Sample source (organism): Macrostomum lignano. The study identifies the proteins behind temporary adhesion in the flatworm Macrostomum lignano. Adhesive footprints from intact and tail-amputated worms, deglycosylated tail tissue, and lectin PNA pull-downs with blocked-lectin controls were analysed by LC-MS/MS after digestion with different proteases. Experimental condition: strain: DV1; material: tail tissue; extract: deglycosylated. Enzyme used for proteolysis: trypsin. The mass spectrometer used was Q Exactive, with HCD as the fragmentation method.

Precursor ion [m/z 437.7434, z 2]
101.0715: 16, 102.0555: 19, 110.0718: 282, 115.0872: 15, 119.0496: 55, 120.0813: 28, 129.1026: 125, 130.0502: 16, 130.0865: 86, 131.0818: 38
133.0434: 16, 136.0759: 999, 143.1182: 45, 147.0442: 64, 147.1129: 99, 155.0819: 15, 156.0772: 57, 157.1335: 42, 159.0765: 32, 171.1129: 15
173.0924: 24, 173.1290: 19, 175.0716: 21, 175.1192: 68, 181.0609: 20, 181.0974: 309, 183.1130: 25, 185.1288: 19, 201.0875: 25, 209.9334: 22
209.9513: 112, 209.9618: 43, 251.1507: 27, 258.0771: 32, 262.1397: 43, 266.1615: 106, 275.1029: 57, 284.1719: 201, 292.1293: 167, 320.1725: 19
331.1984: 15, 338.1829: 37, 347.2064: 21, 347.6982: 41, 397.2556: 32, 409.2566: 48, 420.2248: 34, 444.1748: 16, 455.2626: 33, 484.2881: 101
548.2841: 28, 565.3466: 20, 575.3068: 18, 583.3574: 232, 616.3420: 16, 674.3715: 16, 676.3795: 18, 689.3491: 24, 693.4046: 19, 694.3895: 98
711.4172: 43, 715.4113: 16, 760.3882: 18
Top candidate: YQVSIHK
Match confidence: 0.99
Lower-ranked matches: none in contention
Modified residues: none; Chemical formula: C40H63N11O11; Calculated monoisotopic mass: 873.4709 Da; Matched intensity: 65%; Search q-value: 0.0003
Peak assignments:
101.0715: 16 imm(Q), 102.0555: 19 unassigned, 110.0718: 282 imm(H), 115.0872: 15 unassigned, 119.0496: 55 unassigned, 120.0813: 28 unassigned, 129.1026: 125 y1-H2O, 130.0502: 16 unassigned, 130.0865: 86 y1-NH3, 131.0818: 38 unassigned
133.0434: 16 unassigned, 136.0759: 999 imm(Y), 143.1182: 45 unassigned, 147.0442: 64 unassigned, 147.1129: 99 y1, 155.0819: 15 unassigned, 156.0772: 57 unassigned, 157.1335: 42 unassigned, 159.0765: 32 unassigned, 171.1129: 15 unassigned
173.0924: 24 unassigned, 173.1290: 19 unassigned, 175.0716: 21 unassigned, 175.1192: 68 unassigned, 181.0609: 20 unassigned, 181.0974: 309 unassigned, 183.1130: 25 unassigned, 185.1288: 19 unassigned, 201.0875: 25 unassigned, 209.9334: 22 unassigned
209.9513: 112 unassigned, 209.9618: 43 unassigned, 251.1507: 27 int IH, 258.0771: 32 unassigned, 262.1397: 43 unassigned, 266.1615: 106 y2-H2O, 275.1029: 57 b2-NH3, 284.1719: 201 y2, 292.1293: 167 b2, 320.1725: 19 int SIH-H2O
331.1984: 15 unassigned, 338.1829: 37 int SIH, 347.2064: 21 y6-H2O²⁺, 347.6982: 41 y6-NH3²⁺, 397.2556: 32 y3, 409.2566: 48 unassigned, 420.2248: 34 unassigned, 444.1748: 16 unassigned, 455.2626: 33 unassigned, 484.2881: 101 y4
548.2841: 28 unassigned, 565.3466: 20 y5-H2O, 575.3068: 18 unassigned, 583.3574: 232 y5, 616.3420: 16 unassigned, 674.3715: 16 unassigned, 676.3795: 18 unassigned, 689.3491: 24 unassigned, 693.4046: 19 y6-H2O, 694.3895: 98 y6-NH3
711.4172: 43 y6, 715.4113: 16 unassigned, 760.3882: 18 unassigned